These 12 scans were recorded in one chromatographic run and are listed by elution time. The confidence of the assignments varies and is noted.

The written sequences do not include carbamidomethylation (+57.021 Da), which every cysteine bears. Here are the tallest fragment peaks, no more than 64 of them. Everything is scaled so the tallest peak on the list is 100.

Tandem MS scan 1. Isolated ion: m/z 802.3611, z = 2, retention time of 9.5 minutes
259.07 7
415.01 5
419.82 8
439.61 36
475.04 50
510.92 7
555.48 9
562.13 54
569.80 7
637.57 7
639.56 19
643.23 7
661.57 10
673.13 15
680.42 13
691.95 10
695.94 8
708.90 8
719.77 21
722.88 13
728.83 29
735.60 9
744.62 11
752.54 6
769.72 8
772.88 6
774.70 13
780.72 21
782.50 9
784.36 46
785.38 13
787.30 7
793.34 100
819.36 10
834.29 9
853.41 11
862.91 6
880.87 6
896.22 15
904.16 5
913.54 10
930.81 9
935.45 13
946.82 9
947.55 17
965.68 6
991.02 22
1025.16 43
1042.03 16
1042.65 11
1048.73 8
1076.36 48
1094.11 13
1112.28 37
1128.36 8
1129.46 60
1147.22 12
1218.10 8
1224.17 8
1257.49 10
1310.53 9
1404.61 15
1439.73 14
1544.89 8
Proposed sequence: QAADAAEKQESPTEE 99%
Peak labels:
| m/z | ion |
|---|---|
| 475.04 | y4 |
| 562.13 | y5 +S |
| 819.36 | y7 +QE |
| 947.55 | y8 +K |
| 1076.36 | y9 +E |
| 1147.22 | y10 +A |
| 1404.61 | y13 +ADA |
| 913.54 | b9 |
| 1042.65 | b10 +E |
| 1129.46 | b11 +S |
| 728.83 | b14(2+) +PTE |
| 259.07 | y2-18 |
| 673.13 | y6-18 |
| 510.92 | b6-17 |
| 896.22 | b9-17 |
| 1310.53 | b13-17 |
| 793.34 | precursor-18(2+) |

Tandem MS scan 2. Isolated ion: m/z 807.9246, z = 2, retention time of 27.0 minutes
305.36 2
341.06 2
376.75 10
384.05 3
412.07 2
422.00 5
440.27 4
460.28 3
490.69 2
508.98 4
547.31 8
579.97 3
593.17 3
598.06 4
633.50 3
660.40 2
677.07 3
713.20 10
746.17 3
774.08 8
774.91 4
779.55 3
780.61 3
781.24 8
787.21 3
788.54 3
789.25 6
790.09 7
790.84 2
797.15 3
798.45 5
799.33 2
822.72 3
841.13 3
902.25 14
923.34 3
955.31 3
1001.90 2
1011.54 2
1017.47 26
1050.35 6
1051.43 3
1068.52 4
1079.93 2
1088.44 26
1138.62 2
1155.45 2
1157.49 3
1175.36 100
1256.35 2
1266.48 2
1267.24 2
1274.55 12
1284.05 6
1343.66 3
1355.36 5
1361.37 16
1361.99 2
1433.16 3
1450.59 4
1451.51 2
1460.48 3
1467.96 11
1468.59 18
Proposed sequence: GPVSVSADQNLSEAIK 99%
Peak labels:
| m/z | ion |
|---|---|
| 460.28 | y4 |
| 547.31 | y5 +S |
| 660.40 | y6 +L |
| 774.08 | y7 +N |
| 902.25 | y8 +Q |
| 1017.47 | y9 +D |
| 1088.44 | y10 +A |
| 1175.36 | y11 +S |
| 1274.55 | y12 +V |
| 1361.37 | y13 +S |
| 1460.48 | y14 +V |
| 341.06 | b4 |
| 440.27 | b5 +V |
| 598.06 | b7 +SA |
| 713.20 | b8 +D |
| 841.13 | b9 +Q |
| 955.31 | b10 +N |
| 1068.52 | b11 +L |
| 1155.45 | b12 +S |
| 1355.36 | b14 +EA |
| 1468.59 | b15 +I |
| 1157.49 | y11-18 |
| 1343.66 | y13-18 |
| 422.00 | b5-18 |
| 1050.35 | b11-18 |
| 1266.48 | b13-18 |
| 1450.59 | b15-18 |
| 774.91 | y7 13C |

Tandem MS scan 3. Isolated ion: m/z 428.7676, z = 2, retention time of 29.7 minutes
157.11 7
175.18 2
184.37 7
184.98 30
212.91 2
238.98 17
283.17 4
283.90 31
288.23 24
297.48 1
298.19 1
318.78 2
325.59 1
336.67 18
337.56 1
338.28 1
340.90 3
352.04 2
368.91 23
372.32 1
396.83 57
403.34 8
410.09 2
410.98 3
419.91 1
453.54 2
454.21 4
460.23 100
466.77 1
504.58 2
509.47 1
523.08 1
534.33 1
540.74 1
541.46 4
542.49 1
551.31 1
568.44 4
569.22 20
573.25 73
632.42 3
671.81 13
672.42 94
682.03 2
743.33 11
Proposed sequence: IAVLGDIR 99%
Peak labels:
| m/z | ion |
|---|---|
| 288.23 | y2 +IR |
| 403.34 | y3 +D |
| 460.23 | y4 +G |
| 573.25 | y5 +L |
| 672.42 | y6 +V |
| 336.67 | y6(2+) |
| 743.33 | y7 +A |
| 184.98 | b2 +IA |
| 283.90 | b3 +V |
| 454.21 | b5 +LG |
| 569.22 | b6 +D |

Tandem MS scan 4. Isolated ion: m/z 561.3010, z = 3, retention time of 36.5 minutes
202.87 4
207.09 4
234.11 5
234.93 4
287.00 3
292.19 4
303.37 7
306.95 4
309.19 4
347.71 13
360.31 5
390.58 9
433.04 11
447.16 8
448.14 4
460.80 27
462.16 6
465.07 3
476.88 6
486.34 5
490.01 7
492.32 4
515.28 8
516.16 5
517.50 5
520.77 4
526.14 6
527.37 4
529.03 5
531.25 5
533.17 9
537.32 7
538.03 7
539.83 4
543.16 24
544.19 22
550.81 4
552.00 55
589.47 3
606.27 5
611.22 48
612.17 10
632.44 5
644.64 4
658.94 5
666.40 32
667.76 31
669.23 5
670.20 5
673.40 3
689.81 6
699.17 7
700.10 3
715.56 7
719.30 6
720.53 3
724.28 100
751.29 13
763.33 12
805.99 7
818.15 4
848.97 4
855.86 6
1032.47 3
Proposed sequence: AYLLTEPDLSFEKR 99%
Peak labels:
| m/z | ion |
|---|---|
| 666.40 | y5 |
| 390.58 | y6(2+) +L |
| 611.22 | y10(2+) |
| 667.76 | y11(2+) +L |
| 724.28 | y12(2+) +L |
| 805.99 | y13(2+) +Y |
| 552.00 | b10(2+) |
| 543.16 | b10-18(2+) |
| 433.04 | a4 |

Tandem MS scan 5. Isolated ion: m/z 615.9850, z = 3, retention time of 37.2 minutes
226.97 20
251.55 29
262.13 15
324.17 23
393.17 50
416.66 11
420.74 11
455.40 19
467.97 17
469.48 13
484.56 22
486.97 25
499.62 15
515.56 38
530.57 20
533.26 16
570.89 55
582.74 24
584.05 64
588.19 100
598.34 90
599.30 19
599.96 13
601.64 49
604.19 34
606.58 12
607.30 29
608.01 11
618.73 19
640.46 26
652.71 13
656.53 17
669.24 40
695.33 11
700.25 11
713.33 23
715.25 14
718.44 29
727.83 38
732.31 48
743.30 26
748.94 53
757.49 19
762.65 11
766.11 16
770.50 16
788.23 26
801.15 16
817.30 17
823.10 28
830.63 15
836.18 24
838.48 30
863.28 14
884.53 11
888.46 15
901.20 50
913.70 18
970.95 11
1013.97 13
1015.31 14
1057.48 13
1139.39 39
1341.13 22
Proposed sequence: VSKISEEQLYYLMSR 99%
Peak labels:
| m/z | ion |
|---|---|
| 262.13 | y2 +SR |
| 393.17 | y3 +M |
| 669.24 | y5 +YL |
| 416.66 | y6(2+) +Y |
| 601.64 | y9(2+) +EQL |
| 830.63 | y13(2+) |
| 901.20 | b8 |
| 727.83 | b12(2+) |
| 757.49 | y12-18(2+) |
| 718.44 | b12-18(2+) |

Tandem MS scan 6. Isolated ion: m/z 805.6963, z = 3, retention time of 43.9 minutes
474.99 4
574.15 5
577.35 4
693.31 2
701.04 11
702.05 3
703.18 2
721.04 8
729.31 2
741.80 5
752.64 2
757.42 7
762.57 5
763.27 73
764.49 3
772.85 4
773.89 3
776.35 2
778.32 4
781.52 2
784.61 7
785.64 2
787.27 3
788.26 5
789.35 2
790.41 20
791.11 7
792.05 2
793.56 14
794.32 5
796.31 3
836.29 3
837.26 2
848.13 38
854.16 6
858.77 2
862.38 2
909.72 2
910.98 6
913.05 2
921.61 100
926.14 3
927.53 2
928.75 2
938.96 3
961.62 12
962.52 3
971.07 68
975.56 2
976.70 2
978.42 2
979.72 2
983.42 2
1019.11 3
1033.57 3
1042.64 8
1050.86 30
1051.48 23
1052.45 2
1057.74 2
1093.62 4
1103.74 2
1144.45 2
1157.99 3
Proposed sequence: GAWCVM[+15.9949]DPNDTVEIFREGFR 90%
Peak labels:
| m/z | ion |
|---|---|
| 790.41 | y13(2+) |
| 848.13 | y14(2+) +D |
| 921.61 | y15(2+) +M[+15.9949] |
| 971.07 | y16(2+) +V |
| 1050.86 | y17(2+) +C |
| 701.04 | y17(3+) |
| 763.27 | y18(3+) +W |
| 574.15 | b5 |
| 836.29 | b7 +M[+15.9949]D |
| 1019.11 | b17(2+) |
| 837.26 | b7 13C |

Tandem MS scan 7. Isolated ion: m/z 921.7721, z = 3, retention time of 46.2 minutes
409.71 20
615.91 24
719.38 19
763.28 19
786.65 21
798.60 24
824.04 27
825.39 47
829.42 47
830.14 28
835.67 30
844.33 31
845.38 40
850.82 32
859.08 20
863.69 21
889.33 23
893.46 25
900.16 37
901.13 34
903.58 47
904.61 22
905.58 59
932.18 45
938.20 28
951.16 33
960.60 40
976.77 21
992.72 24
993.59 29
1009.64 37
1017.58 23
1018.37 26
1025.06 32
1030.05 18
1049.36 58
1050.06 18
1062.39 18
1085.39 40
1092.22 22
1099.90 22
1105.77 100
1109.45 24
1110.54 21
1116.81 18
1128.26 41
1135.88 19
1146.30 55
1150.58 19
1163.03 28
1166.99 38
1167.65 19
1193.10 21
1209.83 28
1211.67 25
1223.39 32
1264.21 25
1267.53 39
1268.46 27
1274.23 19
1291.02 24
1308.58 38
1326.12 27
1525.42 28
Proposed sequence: AAAMYASGIDVIYQAAGDSGNGVFSEAK 90%
Peak labels:
| m/z | ion |
|---|---|
| 1167.65 | y12 |
| 1049.36 | y21(2+) |
| 763.28 | b15(2+) |
| 1092.22 | b23(2+) |
| 1150.58 | y12-17 |
| 719.38 | y15(2+) or y7-18 |

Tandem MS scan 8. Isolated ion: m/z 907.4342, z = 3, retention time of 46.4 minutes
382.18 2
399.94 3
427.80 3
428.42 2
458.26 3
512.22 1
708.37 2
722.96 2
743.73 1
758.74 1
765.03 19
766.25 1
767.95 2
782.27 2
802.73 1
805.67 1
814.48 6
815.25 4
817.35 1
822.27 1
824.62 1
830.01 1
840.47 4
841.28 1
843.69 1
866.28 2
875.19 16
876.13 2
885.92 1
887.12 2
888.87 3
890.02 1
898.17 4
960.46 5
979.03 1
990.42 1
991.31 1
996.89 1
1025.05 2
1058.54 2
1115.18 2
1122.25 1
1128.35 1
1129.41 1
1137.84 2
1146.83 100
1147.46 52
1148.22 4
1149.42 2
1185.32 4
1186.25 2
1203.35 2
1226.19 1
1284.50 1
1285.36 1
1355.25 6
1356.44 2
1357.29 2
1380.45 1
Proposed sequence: EAGGIPFEFNTIGVDDGIAMGHIGM[+15.9949]R 50%; or EAGGIPFEFNTIGVDDGIAM[+15.9949]GHIGMR 35%
Peak labels for the leading candidate:
| m/z | ion |
|---|---|
| 722.96 | y14(2+) |
| 887.12 | y17(2+) +NTI |
| 1025.05 | y19(2+) +EF |
| 1147.46 | y21(2+) +PF |
| 428.42 | b5 |
| 765.03 | y21(3+) or b15-18(2+) |

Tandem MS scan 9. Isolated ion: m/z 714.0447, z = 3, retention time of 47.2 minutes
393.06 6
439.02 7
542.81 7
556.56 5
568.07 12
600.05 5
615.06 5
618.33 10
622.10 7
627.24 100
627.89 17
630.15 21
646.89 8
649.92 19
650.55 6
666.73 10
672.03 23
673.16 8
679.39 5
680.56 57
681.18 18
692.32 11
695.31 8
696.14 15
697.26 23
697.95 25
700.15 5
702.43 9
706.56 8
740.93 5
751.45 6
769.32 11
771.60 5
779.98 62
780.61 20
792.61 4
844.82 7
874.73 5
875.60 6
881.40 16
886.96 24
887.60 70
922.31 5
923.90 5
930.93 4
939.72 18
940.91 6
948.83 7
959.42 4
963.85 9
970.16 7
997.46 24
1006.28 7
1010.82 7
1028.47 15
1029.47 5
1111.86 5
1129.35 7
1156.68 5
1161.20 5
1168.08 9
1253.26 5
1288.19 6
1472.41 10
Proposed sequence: KGLQFEALPQFTPELFM[+15.9949]K 90%
Peak labels:
| m/z | ion |
|---|---|
| 779.98 | y6 |
| 881.40 | y7 +T |
| 1028.47 | y8 +F |
| 1156.68 | y9 +Q |
| 627.24 | y10(2+) +P |
| 887.60 | b8 |
| 630.15 | b11(2+) +PQF |
| 680.56 | b12(2+) +T |
| 923.90 | b16(2+) |
| 618.33 | y10-18(2+) |
| 672.03 | b12-18(2+) |
| 997.46 | b17(2+) or y17-18(2+) |
| 1029.47 | y8 13C |

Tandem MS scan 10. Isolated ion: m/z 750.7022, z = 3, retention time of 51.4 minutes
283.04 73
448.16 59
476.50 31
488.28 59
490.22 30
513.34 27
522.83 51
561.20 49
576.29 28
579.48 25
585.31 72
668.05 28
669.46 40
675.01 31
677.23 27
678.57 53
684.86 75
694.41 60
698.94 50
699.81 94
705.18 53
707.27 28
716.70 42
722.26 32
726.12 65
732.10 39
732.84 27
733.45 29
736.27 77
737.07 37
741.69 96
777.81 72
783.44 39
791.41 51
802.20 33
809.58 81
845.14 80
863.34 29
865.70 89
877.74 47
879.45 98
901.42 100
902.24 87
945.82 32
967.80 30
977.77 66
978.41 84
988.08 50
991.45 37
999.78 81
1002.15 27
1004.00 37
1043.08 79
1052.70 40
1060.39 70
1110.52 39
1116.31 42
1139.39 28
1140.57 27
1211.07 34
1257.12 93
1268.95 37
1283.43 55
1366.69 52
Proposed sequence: YISEYDLPEYDAMVLTLSK 90%
Peak labels:
| m/z | ion |
|---|---|
| 448.16 | y4 |
| 561.20 | y5 +L |
| 791.41 | y7 +MV |
| 1366.69 | y12 |
| 879.45 | y15(2+) +YDL |
| 1110.52 | b9 |
| 1052.70 | b18(2+) |

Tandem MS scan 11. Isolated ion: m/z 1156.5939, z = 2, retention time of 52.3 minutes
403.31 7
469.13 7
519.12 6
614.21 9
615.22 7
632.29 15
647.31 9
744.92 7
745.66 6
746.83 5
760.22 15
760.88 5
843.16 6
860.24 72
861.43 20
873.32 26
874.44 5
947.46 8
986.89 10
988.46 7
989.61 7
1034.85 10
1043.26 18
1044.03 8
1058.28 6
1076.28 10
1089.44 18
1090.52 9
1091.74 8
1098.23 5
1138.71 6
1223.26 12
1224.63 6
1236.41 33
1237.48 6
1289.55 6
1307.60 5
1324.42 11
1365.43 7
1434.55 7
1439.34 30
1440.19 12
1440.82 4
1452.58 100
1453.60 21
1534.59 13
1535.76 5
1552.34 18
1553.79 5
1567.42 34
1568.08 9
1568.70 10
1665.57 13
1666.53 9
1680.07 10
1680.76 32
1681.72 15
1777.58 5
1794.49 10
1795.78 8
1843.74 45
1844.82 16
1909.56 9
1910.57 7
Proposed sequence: ILNKYLDSEFTDILEDDLR 99%
Peak labels:
| m/z | ion |
|---|---|
| 647.31 | y5 |
| 760.22 | y6 +L |
| 873.32 | y7 +I |
| 988.46 | y8 +D |
| 1089.44 | y9 +T |
| 1236.41 | y10 +F |
| 1365.43 | y11 +E |
| 1452.58 | y12 +S |
| 1567.42 | y13 +D |
| 1680.76 | y14 +L |
| 1843.74 | y15 +Y |
| 986.89 | y16(2+) +K |
| 1043.26 | y17(2+) +N |
| 469.13 | b4 |
| 632.29 | b5 +Y |
| 860.24 | b7 +LD |
| 947.46 | b8 +S |
| 1076.28 | b9 +E |
| 1223.26 | b10 +F |
| 1324.42 | b11 +T |
| 1439.34 | b12 +D |
| 1665.57 | b14 +IL |
| 1909.56 | b16 +ED |
| 1434.55 | y12-18 |
| 614.21 | b5-18 |
| 843.16 | b7-17 |
| 1058.28 | b9-18 |
| 1307.60 | b11-17 |
| 1534.59 | b13-18 |
| 1777.58 | b15-17 |
| 861.43 | b7 13C |
| 874.44 | y7 13C |
| 1090.52 | y9 13C |
| 1237.48 | y10 13C |
| 1440.19 | b12 13C |
| 1453.60 | y12 13C |
| 1535.76 | b13-18 13C |
| 1666.53 | b14 13C |
| 1681.72 | y14 13C |
| 1844.82 | y15 13C |
| 1910.57 | b16 13C |

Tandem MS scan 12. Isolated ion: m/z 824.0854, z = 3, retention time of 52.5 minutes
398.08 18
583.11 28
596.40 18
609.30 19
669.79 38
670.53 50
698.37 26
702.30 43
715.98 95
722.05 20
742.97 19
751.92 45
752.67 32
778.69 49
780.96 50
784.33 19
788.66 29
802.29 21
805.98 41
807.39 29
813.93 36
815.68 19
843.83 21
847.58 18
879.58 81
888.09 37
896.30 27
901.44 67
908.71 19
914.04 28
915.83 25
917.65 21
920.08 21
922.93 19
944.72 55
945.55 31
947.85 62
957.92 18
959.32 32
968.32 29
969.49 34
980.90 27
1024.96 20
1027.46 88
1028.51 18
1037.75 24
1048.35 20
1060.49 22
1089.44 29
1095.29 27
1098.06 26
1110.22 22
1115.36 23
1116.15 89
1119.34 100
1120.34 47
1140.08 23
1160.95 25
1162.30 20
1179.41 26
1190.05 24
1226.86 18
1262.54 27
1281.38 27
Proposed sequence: TLEEQEAIIYAQLGQLSDAYSK 60%
Peak labels:
| m/z | ion |
|---|---|
| 583.11 | y5 |
| 670.53 | y6 +S |
| 968.32 | y9 +GQL |
| 778.69 | y14(2+) |
| 1027.46 | b9 |
| 751.92 | b13(2+) |
| 901.44 | b16(2+) +GQL |
| 944.72 | b17(2+) +S |
| 1037.75 | b19(2+) +DA |
| 1119.34 | b20(2+) +Y |
| 784.33 | b7-17 |
| 896.30 | b8-18 |
| 742.97 | b13-18(2+) |
| 1110.22 | b20-18(2+) |
| 1028.51 | b9 13C |

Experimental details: This sample is of Trichococcus patagoniensis origin. Sample details: strain: DSM 18806T; material: cells; treatment: growth at 30 °C; extract: French press lysate, in-gel tryptic digest; fraction: gel slice b. The digest was prepared with trypsin. The peptide ions were fragmented by CID; the mass spectrometer was LTQ Orbitrap. Fragments were measured at unit resolution, so match them within 0.5 m/z.